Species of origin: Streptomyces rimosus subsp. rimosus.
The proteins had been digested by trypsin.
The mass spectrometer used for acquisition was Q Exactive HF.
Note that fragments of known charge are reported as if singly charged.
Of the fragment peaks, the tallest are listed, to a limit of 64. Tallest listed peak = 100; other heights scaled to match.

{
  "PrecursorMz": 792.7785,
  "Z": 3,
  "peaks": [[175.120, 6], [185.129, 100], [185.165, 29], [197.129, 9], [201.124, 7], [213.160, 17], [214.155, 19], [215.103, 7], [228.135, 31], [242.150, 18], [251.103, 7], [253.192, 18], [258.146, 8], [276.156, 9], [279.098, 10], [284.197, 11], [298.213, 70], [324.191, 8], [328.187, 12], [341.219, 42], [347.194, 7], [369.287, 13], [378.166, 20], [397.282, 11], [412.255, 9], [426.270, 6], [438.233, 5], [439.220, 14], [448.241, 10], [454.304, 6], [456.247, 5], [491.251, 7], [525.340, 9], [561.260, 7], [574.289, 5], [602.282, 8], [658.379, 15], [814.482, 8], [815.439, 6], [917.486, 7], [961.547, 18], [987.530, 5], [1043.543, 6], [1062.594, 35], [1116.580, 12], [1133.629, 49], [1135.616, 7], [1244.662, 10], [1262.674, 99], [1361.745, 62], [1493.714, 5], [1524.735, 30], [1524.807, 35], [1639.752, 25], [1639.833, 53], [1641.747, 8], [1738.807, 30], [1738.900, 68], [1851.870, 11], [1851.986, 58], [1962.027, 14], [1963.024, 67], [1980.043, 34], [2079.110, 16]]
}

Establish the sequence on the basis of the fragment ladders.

With m/z 792.7785 and charge 3+, the precursor has a neutral mass of 2375.314 Da.

In the y series, reading runs from the C-terminus and begins at water plus a proton (19.018):
y2 276.156: +257.138 = a gap that fits E + K, or R + T (order open)
y3 347.194: +71.038 = A
y4 448.241: +101.047 = T
y6 658.379: +210.138 = a gap that fits L/I + P (order open)
y7 814.482: +156.103 = R
y8 961.547: +147.065 = F
y9 1062.594: +101.047 = T
y10 1133.629: +71.035 = A
y11 1262.674: +129.045 = E
y12 1361.745: +99.071 = V
y13 1524.807: +163.062 = Y
y14 1639.833: +115.026 = D
y15 1738.900: +99.067 = V
y16 1851.986: +113.086 = L/I
y17 1980.043: +128.057 = Q
y18 2079.110: +99.067 = V
Final y -> MH+: 297.21 = residues not identified by this step

Take a proton (1.007) as the start and read the b series from the N-terminus:
b2 185.129: +184.122 = a gap that fits A + L/I (order open)
b3 298.213: +113.084 = L/I
b4 397.282: +99.069 = V
b5 525.340: +128.058 = Q

Partial sequence: <gap 184.122>LVQLVDYVEATFR<gap 210.138>TA<gap 257.138>. Leu and Ile weigh the same, so both are written L.

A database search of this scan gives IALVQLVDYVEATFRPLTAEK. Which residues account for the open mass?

IA weighs 184.121, for the gap of 184.122.
PL weighs 210.137, for the gap of 210.138.
EK weighs 257.138, for the gap of 257.138.
Peptide mass: 2375.310 Da (calculated).

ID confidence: secure, 99%
Ions assigned: 185.129 -> b2, 185.165 -> internal-LV-CO, 213.160 -> internal-LV, 214.155 -> internal-QL-CO, 215.103 -> internal-VD, 228.135 -> internal-VQ, 242.150 -> internal-QL, 251.103 -> internal-DY-CO, 258.146 -> y2-H2O, 276.156 -> y2, 279.098 -> internal-DY, 284.197 -> internal-ALV, 298.213 -> b3, 328.187 -> internal-LVD, 341.219 -> internal-LVQ, 347.194 -> y3, 369.287 -> a4, 378.166 -> internal-VDY, 397.282 -> b4, 412.255 -> internal-ALVQ, 448.241 -> y4, 454.304 -> internal-LVQL, 456.247 -> internal-QLVD, 491.251 -> internal-LVDY, 525.340 -> b5, 658.379 -> y6, 814.482 -> y7, 917.486 -> y16-H2O(2+), 961.547 -> y8, 1062.594 -> y9, 1133.629 -> y10, 1244.662 -> y11-H2O, 1262.674 -> y11, 1361.745 -> y12, 1524.807 -> y13, 1639.833 -> y14, 1738.900 -> y15, 1851.986 -> y16, 1962.027 -> y17-H2O, 1963.024 -> y17-NH3, 1980.043 -> y17, 2079.110 -> y18